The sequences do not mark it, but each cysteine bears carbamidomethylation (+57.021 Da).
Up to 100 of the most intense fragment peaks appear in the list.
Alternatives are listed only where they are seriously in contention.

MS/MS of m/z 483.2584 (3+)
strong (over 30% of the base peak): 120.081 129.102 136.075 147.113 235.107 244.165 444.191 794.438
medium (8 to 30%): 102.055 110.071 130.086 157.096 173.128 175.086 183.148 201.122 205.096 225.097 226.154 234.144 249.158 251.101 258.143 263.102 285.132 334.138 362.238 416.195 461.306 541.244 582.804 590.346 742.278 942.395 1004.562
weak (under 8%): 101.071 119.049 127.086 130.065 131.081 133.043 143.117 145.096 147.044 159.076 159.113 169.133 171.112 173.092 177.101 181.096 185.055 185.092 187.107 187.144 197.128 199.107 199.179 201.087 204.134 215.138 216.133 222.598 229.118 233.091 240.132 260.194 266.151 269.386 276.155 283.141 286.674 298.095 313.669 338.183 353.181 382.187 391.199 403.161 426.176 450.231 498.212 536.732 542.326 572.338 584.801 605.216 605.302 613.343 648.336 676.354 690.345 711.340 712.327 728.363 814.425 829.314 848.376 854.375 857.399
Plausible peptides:
1. PSVCPLGFEVKSK, very strong, 99%
PTMs: only the fixed ones
Formula: C65H106N16O19S
Calculated monoisotopic mass: 1446.7541 Da
Share of listed intensity explained: 42%
From protein: Mucin-2 (MUC2, Q02817)
Position in protein: 5006-5018
Taxon: Homo sapiens
Fragment ions:
102.055,imm. E
120.081,imm. F
129.102,y1-H2O
130.086,y1-NH3
133.043,imm. C(cam)
147.113,y1
157.096,a2
185.092,b2
216.133,y2-H2O
234.144,y2
266.151,b3-H2O
286.674,y5-H2O²⁺
334.138,GFE internal
362.238,y3
416.195,a4
426.176,b4-H2O
444.191,b4
461.306,y4
541.244,b5
572.338,y5-H2O
582.804,y10²⁺
590.346,y5
711.340,b7
794.438,y7
1004.562,y9

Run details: Biological source: Homo sapiens. Recorded for this sample: material: colorectal tissue, microdissected cells (FFPE); clinical group: normal mucosa. The proteins were cleaved with trypsin. Fragmentation mode: HCD.